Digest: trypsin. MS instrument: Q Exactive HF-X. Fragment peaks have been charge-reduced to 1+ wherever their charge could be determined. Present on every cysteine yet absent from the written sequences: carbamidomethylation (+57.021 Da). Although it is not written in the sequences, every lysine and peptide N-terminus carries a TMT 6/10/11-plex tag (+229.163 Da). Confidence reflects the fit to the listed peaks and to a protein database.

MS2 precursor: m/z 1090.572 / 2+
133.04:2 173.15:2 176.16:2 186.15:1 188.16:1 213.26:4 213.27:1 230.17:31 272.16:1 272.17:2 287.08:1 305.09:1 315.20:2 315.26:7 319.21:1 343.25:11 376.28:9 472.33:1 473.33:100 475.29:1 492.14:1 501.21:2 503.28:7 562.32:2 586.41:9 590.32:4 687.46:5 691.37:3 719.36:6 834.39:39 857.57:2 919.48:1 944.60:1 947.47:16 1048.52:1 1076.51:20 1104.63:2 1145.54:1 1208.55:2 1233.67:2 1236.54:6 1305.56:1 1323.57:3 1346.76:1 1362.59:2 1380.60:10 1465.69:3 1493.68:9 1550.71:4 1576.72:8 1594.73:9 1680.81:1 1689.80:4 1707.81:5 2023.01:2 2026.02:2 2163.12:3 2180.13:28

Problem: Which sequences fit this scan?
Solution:
1) ICSEDIECSGLTIPK (99%)

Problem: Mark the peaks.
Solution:
133.04: C(cam) immonium
230.17: intact tag
272.16: int GLT
287.08: int CSG-H2O
305.09: int CSG
315.26: a1
343.25: b1
376.28: y1
473.33: y2
475.29: a2
492.14: int CSED
503.28: b2
562.32: a3
586.41: y3
590.32: b3
687.46: y4
691.37: a4
719.36: b4
834.39: b5
857.57: y6
919.48: a6
944.60: y7
947.47: b6
1048.52: a7
1076.51: b7
1104.63: y8
1208.55: a8
1233.67: y9
1236.54: b8
1305.56: b9-H2O
1323.57: b9
1346.76: y10
1362.59: b10-H2O
1380.60: b10
1465.69: a11
1493.68: b11
1576.72: b12-H2O
1594.73: b12
1689.80: b13-H2O
1707.81: b13
2180.13: p